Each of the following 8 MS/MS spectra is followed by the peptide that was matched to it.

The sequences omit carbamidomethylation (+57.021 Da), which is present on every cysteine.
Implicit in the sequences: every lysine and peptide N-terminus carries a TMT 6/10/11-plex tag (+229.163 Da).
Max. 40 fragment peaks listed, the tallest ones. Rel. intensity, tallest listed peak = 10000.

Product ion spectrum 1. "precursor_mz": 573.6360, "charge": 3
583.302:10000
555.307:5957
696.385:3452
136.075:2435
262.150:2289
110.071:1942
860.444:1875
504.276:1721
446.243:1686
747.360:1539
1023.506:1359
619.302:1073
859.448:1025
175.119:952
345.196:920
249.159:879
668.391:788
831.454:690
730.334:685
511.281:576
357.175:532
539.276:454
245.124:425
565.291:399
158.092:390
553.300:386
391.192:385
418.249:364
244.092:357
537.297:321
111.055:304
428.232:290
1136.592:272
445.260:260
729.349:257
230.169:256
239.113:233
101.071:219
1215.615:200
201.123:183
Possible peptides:
* DTHLYLQDIESR, confident, 99%
Modified residues: only the fixed ones
Explained intensity: 93%
Backbone bonds with an ion: 11 of 11
Protein: Aminotransferase class V domain-containing protein (NEMVEDRAFT_v1g81132, A7RGY9)
Location: 269-280
Marked peaks:
  583.302 b3
  555.307 a3
  696.385 b4
  136.075 Imm-Y
  262.150 y2
  110.071 Imm-H
  860.444 y7
  504.276 y4
  446.243 b2
  747.360 y6
  1023.506 y8
  619.302 y5
  859.448 b5
  175.119 y1
  345.196 b1
  668.391 a4
  831.454 a5
  730.334 y6-NH3
  357.175 int LQD
  245.124 y2-NH3
  565.291 b3-H2O
  158.092 y1-NH3
  391.192 y3
  418.249 a2
  244.092 int QD
  428.232 b2-H2O
  1136.592 y9
  729.349 y6-H2O
  230.169 intact tag
  239.113 int TH
  101.071 Imm-Q
  1215.615 b8

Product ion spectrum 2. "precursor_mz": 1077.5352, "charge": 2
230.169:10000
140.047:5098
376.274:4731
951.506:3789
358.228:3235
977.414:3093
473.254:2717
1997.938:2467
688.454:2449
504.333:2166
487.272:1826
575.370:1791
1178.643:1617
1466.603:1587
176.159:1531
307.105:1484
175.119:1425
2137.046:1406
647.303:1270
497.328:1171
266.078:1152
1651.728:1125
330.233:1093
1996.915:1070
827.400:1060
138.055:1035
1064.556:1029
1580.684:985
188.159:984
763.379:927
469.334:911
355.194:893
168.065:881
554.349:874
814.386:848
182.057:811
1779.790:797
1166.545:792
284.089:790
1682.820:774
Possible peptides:
* QECTNDITCDLAQK, confident, 99%
Modified residues: only the fixed ones
Explained intensity: 48%
Backbone bonds with an ion: 9 of 13
Protein: GDNF/GAS1 domain-containing protein (NEMVEDRAFT_v1g104344, A7S4I9)
Location: 63-76
Marked peaks:
  230.169 intact tag
  376.274 y1
  358.228 b1
  977.414 b6
  688.454 y4
  504.333 y2
  487.272 b2
  575.370 y3
  1466.603 b10
  647.303 b3
  330.233 a1
  1064.556 y7
  1779.790 y13-NH3

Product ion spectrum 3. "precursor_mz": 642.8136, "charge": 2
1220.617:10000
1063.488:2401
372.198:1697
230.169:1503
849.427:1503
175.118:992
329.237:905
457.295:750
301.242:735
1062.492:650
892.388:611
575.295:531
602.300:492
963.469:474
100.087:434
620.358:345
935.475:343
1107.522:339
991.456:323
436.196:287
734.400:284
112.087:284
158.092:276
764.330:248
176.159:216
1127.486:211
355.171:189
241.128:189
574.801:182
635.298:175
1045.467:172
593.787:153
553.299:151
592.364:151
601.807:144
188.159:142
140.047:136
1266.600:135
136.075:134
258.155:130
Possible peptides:
* VQYNDNM(ox)R, confident, 99%
Modified residues: oxidation on M7
Explained intensity: 40%
Backbone bonds with an ion: 7 of 7
Protein: Urocanate hydratase (NEMVEDRAFT_v1g239590, A7RNH9)
Location: 486-493
Marked peaks:
  372.198 y3-CH4SO
  230.169 intact tag
  849.427 b5
  175.118 y1
  329.237 b1
  457.295 b2
  301.242 a1
  892.388 y7-CH4SO
  963.469 b6
  620.358 b3
  935.475 a6
  436.196 y3
  734.400 b4
  112.087 Imm-R-NH3
  158.092 y1-NH3
  764.330 y6-CH4SO
  592.364 a3
  136.075 Imm-Y
  258.155 y2-CH4SO

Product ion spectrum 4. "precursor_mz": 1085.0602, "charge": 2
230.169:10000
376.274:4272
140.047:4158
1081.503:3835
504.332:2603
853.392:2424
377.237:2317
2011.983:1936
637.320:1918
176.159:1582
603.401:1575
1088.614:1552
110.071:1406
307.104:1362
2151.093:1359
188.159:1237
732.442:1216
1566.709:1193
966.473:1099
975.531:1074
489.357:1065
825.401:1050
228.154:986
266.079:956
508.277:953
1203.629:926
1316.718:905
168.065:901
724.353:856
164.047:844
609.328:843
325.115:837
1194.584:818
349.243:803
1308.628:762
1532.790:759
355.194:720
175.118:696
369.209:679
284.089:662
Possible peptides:
* FMESELDLNEEVQK, confident, 99%
Modified residues: only the fixed ones
Explained intensity: 67%
Backbone bonds with an ion: 13 of 13
Protein: Beta-catenin-like protein 1 (NEMVEDRAFT_v1g186817, A7S818)
Location: 102-115
Marked peaks:
  230.169 intact tag
  376.274 y1
  1081.503 b7
  504.332 y2
  853.392 b5
  377.237 b1
  637.320 b3
  603.401 y3
  1088.614 y7
  732.442 y4
  1566.709 b11
  966.473 b6
  975.531 y6
  825.401 a5
  508.277 b2
  1203.629 y8
  1316.718 y9
  724.353 b4
  609.328 a3
  1194.584 b8
  349.243 a1
  1308.628 b9
  1532.790 y11

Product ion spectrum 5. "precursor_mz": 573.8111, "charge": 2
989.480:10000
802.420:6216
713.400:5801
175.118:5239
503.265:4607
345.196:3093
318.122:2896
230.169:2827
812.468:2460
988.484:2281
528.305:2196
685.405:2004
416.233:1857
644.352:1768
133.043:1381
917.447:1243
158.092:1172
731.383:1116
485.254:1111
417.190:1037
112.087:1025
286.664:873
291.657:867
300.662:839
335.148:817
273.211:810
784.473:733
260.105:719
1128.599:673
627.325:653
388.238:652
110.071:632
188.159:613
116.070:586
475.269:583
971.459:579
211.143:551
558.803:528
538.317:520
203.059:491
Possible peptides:
* DASPIVCR, confident, 99%
Modified residues: only the fixed ones
Explained intensity: 68%
Backbone bonds with an ion: 6 of 7
Protein: VWFD domain-containing protein (NEMVEDRAFT_v1g202972, A7RW05)
Location: 310-317
Marked peaks:
  802.420 y7
  713.400 b5
  175.118 y1
  503.265 b3
  345.196 b1
  318.122 y2-NH3
  230.169 intact tag
  812.468 b6
  685.405 a5
  416.233 b2
  644.352 y5
  133.043 Imm-C(cam)
  158.092 y1-NH3
  731.383 y6
  485.254 b3-H2O
  417.190 y3-NH3
  112.087 Imm-R-NH3
  335.148 y2
  784.473 a6
  260.105 int VC
  627.325 y5-NH3
  388.238 a2
  475.269 a3
  211.143 int PI

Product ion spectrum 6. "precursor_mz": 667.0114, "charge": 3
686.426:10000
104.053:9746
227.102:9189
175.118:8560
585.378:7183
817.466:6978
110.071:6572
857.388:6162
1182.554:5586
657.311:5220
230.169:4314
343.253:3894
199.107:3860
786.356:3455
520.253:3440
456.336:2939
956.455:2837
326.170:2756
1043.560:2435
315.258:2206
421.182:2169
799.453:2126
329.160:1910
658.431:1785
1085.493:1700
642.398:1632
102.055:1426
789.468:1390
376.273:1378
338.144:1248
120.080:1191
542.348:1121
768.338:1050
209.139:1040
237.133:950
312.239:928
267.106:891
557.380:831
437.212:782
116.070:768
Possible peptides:
* IIETMPEVAEHVMDR, confident, 99%
Modified residues: only the fixed ones
Explained intensity: 95%
Backbone bonds with an ion: 13 of 14
Protein: Ion transport domain-containing protein (NEMVEDRAFT_v1g207068, A7S5D6)
Location: 28-42
Marked peaks:
  686.426 b4
  104.053 Imm-M
  227.102 int PE
  175.118 y1
  585.378 b3
  817.466 b5
  110.071 Imm-H
  857.388 y7
  1182.554 y10
  657.311 y5
  230.169 intact tag
  343.253 b1
  199.107 int PE-CO
  786.356 y6
  520.253 y4
  456.336 b2
  956.455 y8
  326.170 int PEV
  1043.560 b7
  315.258 a1
  421.182 y3
  799.453 b5-H2O
  329.160 y5^2
  658.431 a4
  1085.493 y9
  102.055 Imm-E
  789.468 a5
  338.144 int AEH
  768.338 y6-H2O
  209.139 int HV-CO
  237.133 int HV
  267.106 int EH
  557.380 a3
  437.212 int VAEH

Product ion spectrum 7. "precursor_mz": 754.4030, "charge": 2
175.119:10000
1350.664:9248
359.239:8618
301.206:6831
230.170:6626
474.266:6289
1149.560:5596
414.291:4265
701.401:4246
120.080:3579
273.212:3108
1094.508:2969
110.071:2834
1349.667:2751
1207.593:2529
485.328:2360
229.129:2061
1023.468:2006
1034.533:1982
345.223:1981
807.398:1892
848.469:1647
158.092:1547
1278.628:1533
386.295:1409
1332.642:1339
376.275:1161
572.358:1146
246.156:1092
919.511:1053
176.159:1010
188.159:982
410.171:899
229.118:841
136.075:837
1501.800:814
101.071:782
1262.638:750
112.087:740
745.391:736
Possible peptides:
* ALASEFADDIAR, confident, 99%
Modified residues: only the fixed ones
Explained intensity: 77%
Backbone bonds with an ion: 11 of 11
Protein: Uncharacterized protein (NEMVEDRAFT_v1g199564, A7RN39)
Location: 555-566
Marked peaks:
  175.119 y1
  359.239 y3
  301.206 b1
  230.170 intact tag
  474.266 y4
  1149.560 b9
  414.291 b2
  701.401 b5
  120.080 Imm-F
  273.212 a1
  1094.508 y10
  1207.593 y11
  485.328 b3
  229.129 y2-NH3
  1023.468 y9
  1034.533 b8
  807.398 y7
  848.469 b6
  158.092 y1-NH3
  386.295 a2
  572.358 b4
  246.156 y2
  919.511 b7
  229.118 int DI
  1262.638 b10
  112.087 Imm-R-NH3
  745.391 p-H2O^2

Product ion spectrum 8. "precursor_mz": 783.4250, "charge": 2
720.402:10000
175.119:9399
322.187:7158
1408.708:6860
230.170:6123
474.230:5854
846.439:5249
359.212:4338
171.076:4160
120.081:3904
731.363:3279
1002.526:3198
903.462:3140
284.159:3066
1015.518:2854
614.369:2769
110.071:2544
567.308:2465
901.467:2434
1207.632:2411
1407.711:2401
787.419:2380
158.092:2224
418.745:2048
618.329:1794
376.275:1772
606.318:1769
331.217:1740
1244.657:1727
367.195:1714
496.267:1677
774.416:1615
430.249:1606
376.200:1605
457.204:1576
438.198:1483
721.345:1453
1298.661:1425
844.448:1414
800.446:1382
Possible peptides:
* EASTLDGVLEFR, confident, 99%
Modified residues: only the fixed ones
Explained intensity: 52%
Backbone bonds with an ion: 8 of 11
Protein: Cation efflux protein transmembrane domain-containing protein (NEMVEDRAFT_v1g107804, A7S7N6)
Location: 241-252
Marked peaks:
  720.402 y6
  175.119 y1
  322.187 y2
  230.170 intact tag
  846.439 b6
  359.212 b1
  120.081 Imm-F
  1002.526 b8
  903.462 b7
  1207.632 y11
  158.092 y1-NH3
  618.329 b4
  331.217 a1
  1244.657 b10
  774.416 p-H2O^2
  430.249 b2

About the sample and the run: The sample was sourced from Nematostella vectensis. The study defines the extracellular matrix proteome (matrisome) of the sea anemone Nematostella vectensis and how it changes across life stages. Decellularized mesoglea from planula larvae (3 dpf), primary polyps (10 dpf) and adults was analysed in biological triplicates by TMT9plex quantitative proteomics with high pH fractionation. enzyme=trypsin. What were the spectra measured on? Q Exactive.